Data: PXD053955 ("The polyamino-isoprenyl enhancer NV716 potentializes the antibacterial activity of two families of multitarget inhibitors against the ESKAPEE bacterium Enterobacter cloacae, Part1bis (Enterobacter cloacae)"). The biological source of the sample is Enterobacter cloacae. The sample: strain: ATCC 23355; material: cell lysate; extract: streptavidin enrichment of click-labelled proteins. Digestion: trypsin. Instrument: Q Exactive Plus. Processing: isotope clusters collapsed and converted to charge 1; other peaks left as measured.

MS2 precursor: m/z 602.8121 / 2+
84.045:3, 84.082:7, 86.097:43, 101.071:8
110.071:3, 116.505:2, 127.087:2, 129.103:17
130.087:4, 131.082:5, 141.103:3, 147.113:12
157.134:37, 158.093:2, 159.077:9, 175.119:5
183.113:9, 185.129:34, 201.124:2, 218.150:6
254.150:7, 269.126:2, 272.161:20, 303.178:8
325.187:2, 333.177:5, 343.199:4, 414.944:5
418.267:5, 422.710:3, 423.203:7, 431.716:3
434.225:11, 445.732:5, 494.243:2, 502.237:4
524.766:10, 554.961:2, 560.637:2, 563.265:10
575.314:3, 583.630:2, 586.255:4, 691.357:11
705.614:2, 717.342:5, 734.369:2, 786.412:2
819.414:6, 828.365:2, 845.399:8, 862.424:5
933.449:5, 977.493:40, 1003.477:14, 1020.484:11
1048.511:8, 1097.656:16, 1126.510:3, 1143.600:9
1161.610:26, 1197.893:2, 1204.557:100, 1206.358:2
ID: LASAQK[Carbamyl]ETGEK [probable, 90%]
Share of listed intensity explained: 49%; Bonds covered: 8 of 10; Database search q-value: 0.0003; Order not fixed by the main ion series: L1-A2, G9-E10
Marked peaks:
imm E-H2O: 84.05
imm K-NH3: 84.08
imm L/I: 86.10
imm Q: 101.07
y1-H2O: 129.10
y1-NH3: 130.09
AS-CO internal: 131.08
y1: 147.11
a2: 157.13
AS internal: 159.08
b2: 185.13
b3-H2O: 254.15
b3: 272.16
b4-H2O: 325.19
y3: 333.18
b4: 343.20
y7-H2O²⁺: 422.71
y7-NH3²⁺: 423.20
y7²⁺: 431.72
y4: 434.23
y9-NH3²⁺: 502.24
y5: 563.27
y6-NH3: 717.34
y6: 734.37
y7-NH3: 845.40
y7: 862.42
y8: 933.45
y9-NH3: 1003.48
y9: 1020.48